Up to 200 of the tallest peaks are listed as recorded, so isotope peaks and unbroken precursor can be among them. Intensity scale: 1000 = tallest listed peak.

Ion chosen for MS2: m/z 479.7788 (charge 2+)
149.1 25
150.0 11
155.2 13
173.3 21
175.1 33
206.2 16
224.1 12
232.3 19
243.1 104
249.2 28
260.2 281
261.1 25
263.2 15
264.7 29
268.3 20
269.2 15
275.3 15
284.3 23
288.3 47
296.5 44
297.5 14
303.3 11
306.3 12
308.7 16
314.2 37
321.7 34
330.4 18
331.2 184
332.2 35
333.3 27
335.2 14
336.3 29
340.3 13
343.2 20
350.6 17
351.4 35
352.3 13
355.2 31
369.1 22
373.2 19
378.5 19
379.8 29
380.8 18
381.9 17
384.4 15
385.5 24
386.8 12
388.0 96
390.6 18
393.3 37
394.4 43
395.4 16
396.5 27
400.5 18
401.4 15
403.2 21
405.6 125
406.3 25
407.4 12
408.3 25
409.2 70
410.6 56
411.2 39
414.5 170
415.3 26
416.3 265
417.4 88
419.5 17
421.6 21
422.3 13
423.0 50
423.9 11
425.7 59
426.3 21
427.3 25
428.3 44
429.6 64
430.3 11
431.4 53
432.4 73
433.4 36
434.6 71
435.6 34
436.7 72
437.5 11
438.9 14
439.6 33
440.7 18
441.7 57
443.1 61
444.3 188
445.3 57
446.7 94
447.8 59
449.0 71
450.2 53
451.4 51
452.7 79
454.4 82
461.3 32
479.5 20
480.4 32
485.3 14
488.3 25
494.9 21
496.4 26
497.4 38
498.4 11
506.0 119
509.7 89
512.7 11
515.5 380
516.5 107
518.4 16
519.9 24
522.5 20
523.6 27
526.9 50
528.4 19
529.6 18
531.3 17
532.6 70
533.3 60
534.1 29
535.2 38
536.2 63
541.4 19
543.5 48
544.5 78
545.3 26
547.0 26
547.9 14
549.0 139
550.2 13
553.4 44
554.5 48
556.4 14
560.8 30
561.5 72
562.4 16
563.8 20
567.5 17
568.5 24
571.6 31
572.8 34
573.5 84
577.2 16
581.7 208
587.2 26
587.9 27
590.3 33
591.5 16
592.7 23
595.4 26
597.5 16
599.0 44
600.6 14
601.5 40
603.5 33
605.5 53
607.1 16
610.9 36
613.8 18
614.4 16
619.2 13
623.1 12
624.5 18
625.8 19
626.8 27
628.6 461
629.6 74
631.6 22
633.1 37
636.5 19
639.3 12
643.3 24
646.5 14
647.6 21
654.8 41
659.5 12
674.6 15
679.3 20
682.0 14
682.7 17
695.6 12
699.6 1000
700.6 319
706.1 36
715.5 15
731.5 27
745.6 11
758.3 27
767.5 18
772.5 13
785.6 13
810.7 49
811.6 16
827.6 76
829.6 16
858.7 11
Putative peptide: MQAIVQLR
Certainty: 99%
Chemical formula: C41H75N13O11S
Precursor error: +0.1 ppm
Matched intensity: 40%
Species: Haloferax volcanii
Order not fixed by the main ion series: L7-R8
Marked peaks:
mz,ion
288.3,y2
416.3,y3
515.5,y4
628.6,y5
699.6,y6
827.6,y7
414.5,y7^2+
260.2,b2
331.2,b3
444.3,b4
243.1,b2-NH3
426.3,b4-H2O
427.3,b4-NH3
417.4,y3 M+1
445.3,b4 M+1
516.5,y4 M+1
629.6,y5 M+1
700.6,y6 M+1

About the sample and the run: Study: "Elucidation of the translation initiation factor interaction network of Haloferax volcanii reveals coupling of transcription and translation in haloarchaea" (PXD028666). This one is from Haloferax volcanii. The sample: material: cytoplasmic extract, nickel affinity eluate; extract: His6-tag co-affinity isolation, tryptic digest. Protease: trypsin. Tandem mass spectra were obtained on LTQ Orbitrap Velos by means of CID fragmentation. Fragments were measured at unit resolution, so match them within 0.5 m/z.